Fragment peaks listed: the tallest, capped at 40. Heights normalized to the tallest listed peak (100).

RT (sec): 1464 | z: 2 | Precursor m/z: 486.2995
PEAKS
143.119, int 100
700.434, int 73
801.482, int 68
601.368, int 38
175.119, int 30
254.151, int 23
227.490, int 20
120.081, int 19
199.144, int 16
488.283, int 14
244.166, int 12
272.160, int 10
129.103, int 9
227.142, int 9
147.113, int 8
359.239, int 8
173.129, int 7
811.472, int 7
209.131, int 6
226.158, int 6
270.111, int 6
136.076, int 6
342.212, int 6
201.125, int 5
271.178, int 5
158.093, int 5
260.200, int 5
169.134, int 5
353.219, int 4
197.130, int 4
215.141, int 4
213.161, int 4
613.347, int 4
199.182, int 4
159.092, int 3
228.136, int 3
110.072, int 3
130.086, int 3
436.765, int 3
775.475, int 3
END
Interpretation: (cam)-ITVLEALR 85%
Mods: carbamidomethylation on the N-terminus | Calculated mass: 970.5811 Da | Mass error: +3.4 ppm | Matched intensity: 73% | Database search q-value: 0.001 | Measured neutral mass: 970.584 Da | Residues whose order the peaks leave open: A6-L7
Labelled peaks:
mz,ion
143.12,a1
158.09,y1-NH3
173.13,TV-CO internal
175.12,y1
201.13,TV internal
213.16,VL internal
244.17,a2
254.15,b2-H2O
271.18,y2-NH3
272.16,b2
342.21,y3-NH3
353.22,b3-H2O
359.24,y3
488.28,y4
601.37,y5
613.35,b5
700.43,y6
801.48,y7

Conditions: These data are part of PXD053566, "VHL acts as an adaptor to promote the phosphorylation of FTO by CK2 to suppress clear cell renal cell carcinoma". Sampled organism(s): Homo sapiens. Proteins were cut into peptides with trypsin. The instrument was Q Exactive HF, and the fragmentation method was HCD.